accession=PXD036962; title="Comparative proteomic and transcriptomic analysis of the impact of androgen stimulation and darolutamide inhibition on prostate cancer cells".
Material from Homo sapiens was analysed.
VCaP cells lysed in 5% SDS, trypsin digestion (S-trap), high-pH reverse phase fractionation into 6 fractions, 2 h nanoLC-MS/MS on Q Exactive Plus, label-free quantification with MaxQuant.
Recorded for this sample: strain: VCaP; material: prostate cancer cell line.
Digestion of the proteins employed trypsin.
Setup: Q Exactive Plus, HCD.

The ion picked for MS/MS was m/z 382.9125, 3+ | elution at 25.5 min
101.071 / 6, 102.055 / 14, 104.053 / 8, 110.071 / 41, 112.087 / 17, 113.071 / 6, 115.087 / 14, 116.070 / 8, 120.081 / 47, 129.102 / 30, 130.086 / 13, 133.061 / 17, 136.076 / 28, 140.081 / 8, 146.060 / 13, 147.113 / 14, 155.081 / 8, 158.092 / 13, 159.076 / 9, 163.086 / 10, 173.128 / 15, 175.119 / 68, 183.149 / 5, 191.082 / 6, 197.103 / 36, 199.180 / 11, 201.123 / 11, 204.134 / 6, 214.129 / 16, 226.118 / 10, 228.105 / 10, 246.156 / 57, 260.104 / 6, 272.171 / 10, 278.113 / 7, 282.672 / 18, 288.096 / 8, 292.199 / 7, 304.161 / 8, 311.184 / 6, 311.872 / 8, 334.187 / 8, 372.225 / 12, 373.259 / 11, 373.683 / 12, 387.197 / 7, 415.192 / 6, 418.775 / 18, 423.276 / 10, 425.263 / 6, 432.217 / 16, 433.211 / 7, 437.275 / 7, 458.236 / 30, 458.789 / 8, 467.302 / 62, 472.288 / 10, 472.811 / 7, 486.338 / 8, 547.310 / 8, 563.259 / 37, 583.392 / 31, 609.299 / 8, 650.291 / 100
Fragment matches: 175.119 is y1 +R, 373.259 is y3 +VV, 486.338 is y4 +L, 583.392 is y5 +P, 292.199 is y5²⁺, 418.775 is y7²⁺ +PR, 467.302 is y8²⁺ +P, 311.872 is y8³⁺, 214.129 is b2 +GR, 311.184 is b3 +P, 282.672 is b5²⁺ +PR, 437.275 is b8²⁺ +PLV, 158.092 is y1-NH3, 458.789 is y8-NH3²⁺, 197.103 is b2-NH3, 547.310 is b5-NH3, 112.087 is Imm-R-NH3
Sequence: GRPPRPLVVR
ID confidence: 99%
Modified residues: none; Cleavages seen: 7 of 9; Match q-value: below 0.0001; Species: Homo sapiens; Measured neutral mass: 1145.716 Da; Residues whose order the peaks leave open: G1-R2, P4-R5